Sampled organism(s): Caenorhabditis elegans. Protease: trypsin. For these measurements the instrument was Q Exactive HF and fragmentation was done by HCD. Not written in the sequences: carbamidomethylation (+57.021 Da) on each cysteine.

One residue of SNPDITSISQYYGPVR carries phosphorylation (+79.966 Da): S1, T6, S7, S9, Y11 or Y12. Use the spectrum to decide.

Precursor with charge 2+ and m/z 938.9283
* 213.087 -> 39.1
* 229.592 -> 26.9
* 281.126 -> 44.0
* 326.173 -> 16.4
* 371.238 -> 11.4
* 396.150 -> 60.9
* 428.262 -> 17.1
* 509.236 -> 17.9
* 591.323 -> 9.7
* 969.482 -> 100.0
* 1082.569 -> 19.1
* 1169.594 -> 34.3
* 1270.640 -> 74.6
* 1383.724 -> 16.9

The modification is located at S1, i.e. S[Phospho]NPDITSISQYYGPVR. y_11 at 1270.640 and y_12 at 1383.724 will fit S1 but will not fit T6. On the basis of y_10 at 1169.594, y_11 at 1270.640 and y_12 at 1383.724, the site that fits is S1, not S7. Compatible with y_8 at 969.482, y_10 at 1169.594 and y_11 at 1270.640: S1. Not compatible: S9.

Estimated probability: 0.99
Marked peaks:
ion	m/z
y_8	969.482
y_11	1270.640
b_4-H3PO4	396.150
b_3-H3PO4	281.126
PD internal	213.087
y_10	1169.594
y_9	1082.569
b_5-H3PO4	509.236
y_4	428.262
y_12	1383.724
PDI internal	326.173
y_3	371.238
y_5	591.323